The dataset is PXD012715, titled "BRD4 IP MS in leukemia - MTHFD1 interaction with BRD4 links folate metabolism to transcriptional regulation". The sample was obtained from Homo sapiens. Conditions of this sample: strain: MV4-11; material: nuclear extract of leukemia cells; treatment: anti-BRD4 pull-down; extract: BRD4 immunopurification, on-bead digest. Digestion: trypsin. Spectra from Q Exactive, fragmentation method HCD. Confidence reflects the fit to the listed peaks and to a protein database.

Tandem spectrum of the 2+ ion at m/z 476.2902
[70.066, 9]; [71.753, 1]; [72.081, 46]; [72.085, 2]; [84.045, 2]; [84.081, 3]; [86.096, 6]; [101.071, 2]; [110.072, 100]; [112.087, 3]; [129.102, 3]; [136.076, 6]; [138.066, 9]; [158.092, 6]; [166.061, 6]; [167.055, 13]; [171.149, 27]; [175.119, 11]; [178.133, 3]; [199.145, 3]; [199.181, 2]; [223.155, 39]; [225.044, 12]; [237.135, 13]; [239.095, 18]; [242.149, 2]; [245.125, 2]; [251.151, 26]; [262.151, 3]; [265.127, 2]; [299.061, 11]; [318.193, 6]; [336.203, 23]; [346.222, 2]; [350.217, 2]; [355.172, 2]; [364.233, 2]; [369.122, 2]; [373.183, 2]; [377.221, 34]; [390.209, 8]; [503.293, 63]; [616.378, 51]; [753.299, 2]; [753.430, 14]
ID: VVHIIQSR
Match confidence: high
PTMs: none
Elemental formula: C42H74N14O11
Matched intensity: 82%
Assignments: 110.07 is imm(H), 503.29 is y4, 616.38 is y5, 72.08 is imm(V), 223.16 is internal-HI-CO, 377.22 is y6^2, 171.15 is a2, 251.15 is internal-HI, 336.20 is b3, 753.43 is y6, 237.14 is internal-VH, 175.12 is y1, 390.21 is y3, 318.19 is b3-H2O, 86.10 is imm(L/I), 158.09 is y1-NH3, 199.15 is b2, 262.15 is y2, 112.09 is imm(R-NH3), 373.18 is y3-NH3, 245.13 is y2-NH3, 364.23 is internal-HII, 242.15 is internal-IQ, 350.22 is internal-VHI, 101.07 is imm(Q), 84.05 is imm(Q-NH3)